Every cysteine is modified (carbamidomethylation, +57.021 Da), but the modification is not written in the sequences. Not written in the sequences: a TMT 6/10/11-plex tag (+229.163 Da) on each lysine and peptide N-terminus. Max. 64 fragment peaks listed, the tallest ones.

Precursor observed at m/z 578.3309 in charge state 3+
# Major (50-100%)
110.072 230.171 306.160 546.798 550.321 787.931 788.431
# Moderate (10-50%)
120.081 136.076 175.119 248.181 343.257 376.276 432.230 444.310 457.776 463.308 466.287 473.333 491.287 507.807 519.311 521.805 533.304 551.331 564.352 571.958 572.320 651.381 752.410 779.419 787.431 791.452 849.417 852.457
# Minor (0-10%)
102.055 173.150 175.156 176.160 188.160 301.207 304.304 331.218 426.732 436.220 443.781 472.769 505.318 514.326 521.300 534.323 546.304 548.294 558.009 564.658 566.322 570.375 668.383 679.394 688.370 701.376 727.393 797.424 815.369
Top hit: SDFKEYEK
Posterior probability: 90%
Other contenders: none in contention
Formula: C71[13C]12H128N13[15N]3O23; Monoisotopic mass: 1731.9652 Da; Precursor error: +3.3 ppm; Cleavages seen: 5 of 7; Organism: Rattus norvegicus; Order not fixed by the main ion series: S1-D2, F3-K4
Identified fragments: imm(E) at 102.055 | imm(F) at 120.081 | imm(Y) at 136.076 | cleaved tag at 230.171 | y1 at 376.276 | b2 at 432.230 | y2 at 505.318 | b5 2+ at 533.304 | y6 2+ at 651.381 | y3 at 668.383 | y4-H2O at 779.419 | y4 at 797.424

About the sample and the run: Species of origin: Rattus norvegicus. Sample details: material: adenohypophysis; multiplexed conditions: negative control and GnRH (gonadorelin) treated. Protein digestion was performed with trypsin. Instrument: Q Exactive HF, HCD.